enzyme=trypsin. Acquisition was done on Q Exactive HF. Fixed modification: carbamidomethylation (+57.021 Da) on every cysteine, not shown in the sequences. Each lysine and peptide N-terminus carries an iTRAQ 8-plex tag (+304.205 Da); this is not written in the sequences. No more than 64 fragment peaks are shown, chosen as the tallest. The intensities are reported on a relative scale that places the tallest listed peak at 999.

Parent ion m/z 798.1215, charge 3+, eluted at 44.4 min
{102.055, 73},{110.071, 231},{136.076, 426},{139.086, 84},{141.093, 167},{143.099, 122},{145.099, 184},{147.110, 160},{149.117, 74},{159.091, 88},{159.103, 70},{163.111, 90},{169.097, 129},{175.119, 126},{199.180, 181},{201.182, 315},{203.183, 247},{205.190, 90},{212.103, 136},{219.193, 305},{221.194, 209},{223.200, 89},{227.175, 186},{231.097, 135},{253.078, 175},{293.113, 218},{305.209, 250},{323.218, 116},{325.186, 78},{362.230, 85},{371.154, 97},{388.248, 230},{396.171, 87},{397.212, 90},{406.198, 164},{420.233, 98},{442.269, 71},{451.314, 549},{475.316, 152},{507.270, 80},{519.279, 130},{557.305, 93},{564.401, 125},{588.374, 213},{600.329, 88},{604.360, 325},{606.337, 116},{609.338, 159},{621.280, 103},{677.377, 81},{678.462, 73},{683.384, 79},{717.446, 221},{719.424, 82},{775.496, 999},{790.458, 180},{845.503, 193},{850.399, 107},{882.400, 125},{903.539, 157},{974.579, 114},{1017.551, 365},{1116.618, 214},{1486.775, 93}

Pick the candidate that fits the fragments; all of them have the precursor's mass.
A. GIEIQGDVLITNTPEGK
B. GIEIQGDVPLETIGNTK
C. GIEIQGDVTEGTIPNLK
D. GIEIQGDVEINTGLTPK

Answer: C, GIEIQGDVTEGTIPNLK. b and y ions with a match: 8 for A, 8 for B, 11 for C and 8 for D.

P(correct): 99%
Peak labels: 102.055 [E immonium] | 325.186 [internal-IPN] | 362.230 [b1] | 388.248 [y4²⁺] | 451.314 [y1] | 475.316 [b2] | 564.401 [y2] | 604.360 [b3] | 717.446 [b4] | 775.496 [y4] | 845.503 [b5] | 1017.551 [b7] | 1116.618 [b8] | 1486.775 [b12-H2O]